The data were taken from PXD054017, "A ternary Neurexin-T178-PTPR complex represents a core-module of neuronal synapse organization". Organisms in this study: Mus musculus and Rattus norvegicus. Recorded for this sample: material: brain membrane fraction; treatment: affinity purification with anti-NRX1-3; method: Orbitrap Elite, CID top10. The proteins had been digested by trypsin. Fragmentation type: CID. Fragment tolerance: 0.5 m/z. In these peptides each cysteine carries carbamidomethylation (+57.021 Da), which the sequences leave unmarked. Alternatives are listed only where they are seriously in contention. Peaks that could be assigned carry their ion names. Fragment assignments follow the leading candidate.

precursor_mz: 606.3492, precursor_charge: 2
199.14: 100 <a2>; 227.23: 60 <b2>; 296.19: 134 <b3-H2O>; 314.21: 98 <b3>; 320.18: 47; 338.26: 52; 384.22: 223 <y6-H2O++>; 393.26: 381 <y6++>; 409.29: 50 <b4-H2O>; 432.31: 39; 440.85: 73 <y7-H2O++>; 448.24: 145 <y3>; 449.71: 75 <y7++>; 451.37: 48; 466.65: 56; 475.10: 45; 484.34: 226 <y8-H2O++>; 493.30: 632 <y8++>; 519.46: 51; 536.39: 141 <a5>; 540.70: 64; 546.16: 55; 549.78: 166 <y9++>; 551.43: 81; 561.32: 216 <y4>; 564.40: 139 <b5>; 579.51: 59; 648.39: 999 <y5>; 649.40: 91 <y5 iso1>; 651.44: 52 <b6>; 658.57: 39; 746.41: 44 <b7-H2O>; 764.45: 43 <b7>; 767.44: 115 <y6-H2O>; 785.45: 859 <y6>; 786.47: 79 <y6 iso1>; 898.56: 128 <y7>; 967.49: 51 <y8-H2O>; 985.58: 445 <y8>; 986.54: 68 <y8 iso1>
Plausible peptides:
  LISLHSLCLR | 99%
PTMs: only the fixed ones; Molecular formula: C53H94N16O14S; Theoretical neutral mass: 1210.6856 Da; Precursor mass error: -1.5 ppm; Bonds covered: 7 of 9; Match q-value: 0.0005; Protein match: Leucine-rich repeat transmembrane neuronal protein 1 (Lrrtm1, Q8K377); Protein positions: 232-241; Organism: Mus musculus; Neutral mass: 1210.684 Da; Order not fixed by the main ion series: C8-R10